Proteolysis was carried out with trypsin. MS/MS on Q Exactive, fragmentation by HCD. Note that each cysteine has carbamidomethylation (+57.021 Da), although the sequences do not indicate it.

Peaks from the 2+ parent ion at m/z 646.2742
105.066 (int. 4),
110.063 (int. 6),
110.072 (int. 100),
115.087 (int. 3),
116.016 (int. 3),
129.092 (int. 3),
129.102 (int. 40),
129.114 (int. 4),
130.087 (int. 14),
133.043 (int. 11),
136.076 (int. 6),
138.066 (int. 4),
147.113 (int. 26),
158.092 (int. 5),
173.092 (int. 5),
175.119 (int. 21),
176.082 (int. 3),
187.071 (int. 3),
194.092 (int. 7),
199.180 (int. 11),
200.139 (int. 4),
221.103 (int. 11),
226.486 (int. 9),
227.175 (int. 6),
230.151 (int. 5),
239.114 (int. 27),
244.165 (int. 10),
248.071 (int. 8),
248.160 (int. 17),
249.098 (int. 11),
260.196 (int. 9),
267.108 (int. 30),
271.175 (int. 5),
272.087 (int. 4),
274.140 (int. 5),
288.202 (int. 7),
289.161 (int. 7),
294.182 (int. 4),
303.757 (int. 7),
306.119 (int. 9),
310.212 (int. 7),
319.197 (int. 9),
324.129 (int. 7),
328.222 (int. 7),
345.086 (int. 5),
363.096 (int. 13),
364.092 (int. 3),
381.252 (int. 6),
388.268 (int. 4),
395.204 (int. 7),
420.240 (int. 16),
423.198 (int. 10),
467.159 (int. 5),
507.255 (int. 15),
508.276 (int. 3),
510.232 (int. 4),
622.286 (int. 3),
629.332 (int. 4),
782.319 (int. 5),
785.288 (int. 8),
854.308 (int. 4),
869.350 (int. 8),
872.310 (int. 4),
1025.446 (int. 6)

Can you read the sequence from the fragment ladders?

With a charge of 2+, the precursor at m/z 646.2742 amounts to 1290.534 Da as a neutral molecule.

y series (read from the C-terminus; start 19.018, water plus a proton):
y1 147.113: +128.095 = K
y2 260.196: +113.083 = L/I
y4 507.255: +247.059 = possibly C(+57.02) + S (order not shown)
y5 622.286: +115.031 = D
y6 782.319: +160.033 = C(+57.02)
y7 869.350: +87.031 = S
y? 1025.446: +156.096 = possibly R, or G + V (order not shown)
MH+ minus the last y ion: 266.10 = possibly E + H (order not shown)

b series, read from the N-terminus, beginning at a proton (1.007):
b2 267.108: +266.101 = possibly E + H (order not shown)
b3 324.129: +57.021 = G
b4 423.198: +99.069 = V
b5 510.232: +87.034 = S
b7 785.288: +275.056 = possibly C(+57.02) + D (order not shown)
b8 872.310: +87.022 = S
Last b ion to whole peptide (MH+, less water): 401.22 = residues not identified by this step

Across the two ladders, b 872.310 to the complement of y 260.196: 160.04 = C(+57.02)

Sequence with mass gaps: [gap 266.101]GVSCDSCLK. L is written for L/I.

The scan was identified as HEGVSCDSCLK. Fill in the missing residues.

The gap of 266.101 is HE, calculated 266.102.
The peptide's calculated mass is 1290.533 Da.

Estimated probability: 99%
Peaks accounted for: [(110.072, "imm H"), (129.102, "y1-H2O"), (130.087, "y1-NH3"), (133.043, "imm C(cam)"), (147.113, "y1"), (187.071, "int. EG"), (239.114, "a2"), (248.071, "int. SC"), (249.098, "b2-H2O"), (260.196, "y2"), (267.108, "b2"), (306.119, "b3-H2O"), (324.129, "b3"), (345.086, "int. SCD-H2O"), (363.096, "int. SCD"), (395.204, "a4"), (423.198, "b4"), (507.255, "y4"), (510.232, "b5"), (622.286, "y5"), (782.319, "y6"), (785.288, "b7"), (854.308, "b8-H2O"), (869.350, "y7"), (872.310, "b8"), (1025.446, "y9")]